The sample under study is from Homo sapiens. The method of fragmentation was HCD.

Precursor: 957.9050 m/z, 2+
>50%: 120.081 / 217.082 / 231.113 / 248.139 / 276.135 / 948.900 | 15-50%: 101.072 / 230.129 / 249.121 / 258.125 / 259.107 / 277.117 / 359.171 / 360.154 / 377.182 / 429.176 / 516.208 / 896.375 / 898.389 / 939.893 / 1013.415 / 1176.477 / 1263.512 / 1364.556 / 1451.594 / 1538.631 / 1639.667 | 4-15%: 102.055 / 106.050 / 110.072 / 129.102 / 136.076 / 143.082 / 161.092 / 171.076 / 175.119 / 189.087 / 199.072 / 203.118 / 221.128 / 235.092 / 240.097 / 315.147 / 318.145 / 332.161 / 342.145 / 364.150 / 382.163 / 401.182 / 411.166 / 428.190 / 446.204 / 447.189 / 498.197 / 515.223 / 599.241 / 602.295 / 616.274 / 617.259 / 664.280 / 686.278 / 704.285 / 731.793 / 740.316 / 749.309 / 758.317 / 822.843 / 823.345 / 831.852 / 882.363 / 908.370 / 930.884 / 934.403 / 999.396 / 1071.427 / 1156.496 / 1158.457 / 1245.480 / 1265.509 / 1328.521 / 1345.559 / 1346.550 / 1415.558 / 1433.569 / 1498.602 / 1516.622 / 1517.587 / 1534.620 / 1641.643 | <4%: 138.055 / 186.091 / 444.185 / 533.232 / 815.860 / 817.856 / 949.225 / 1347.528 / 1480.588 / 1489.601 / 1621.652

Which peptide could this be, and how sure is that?
QFTSSTSYN[+0.9840]RGDSTFES
Match confidence: very strong, 99%

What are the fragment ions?
106.050 -> y1, 235.092 -> y2, 382.163 -> y3, 898.389 -> y8, 1013.415 -> y9, 1176.477 -> y10, 1263.512 -> y11, 1364.556 -> y12, 1451.594 -> y13, 1538.631 -> y14, 1639.667 -> y15, 276.135 -> b2, 377.182 -> b3, 1345.559 -> b12, 217.082 -> y2-H2O, 364.150 -> y3-H2O, 1158.457 -> y10-H2O, 1346.550 -> y12-H2O, 1347.528 -> y12-NH3, 1433.569 -> y13-H2O, 1621.652 -> y15-H2O, 258.125 -> b2-H2O, 259.107 -> b2-NH3, 359.171 -> b3-H2O, 360.154 -> b3-NH3, 446.204 -> b4-H2O, 447.189 -> b4-NH3, 533.232 -> b5-H2O, 999.396 -> b9-H2O, 1156.496 -> b10-NH3, 1328.521 -> b12-NH3, 664.280 -> b12-H2O++, 1415.558 -> b13-NH3, 1516.622 -> b14-NH3, 758.317 -> b14-H2O++, 831.852 -> b15-H2O++, 896.375 -> b16-H2O++, 101.072 -> a1, 248.139 -> a2, 948.900 -> prec-H2O++, 161.092 -> int TS-CO, 171.076 -> int TS-H2O, 189.087 -> int TS, 221.128 -> int FT-CO, 231.113 -> int FT-H2O, 249.121 -> int FT, 277.117 -> int FE, 444.185 -> int N[+0.9840]RGD, 102.055 -> Imm-E, 120.081 -> Imm-F, 136.076 -> Imm-Y

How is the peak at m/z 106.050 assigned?
m/z 106.050 represents y1, namely the last residue (S), charge 1+.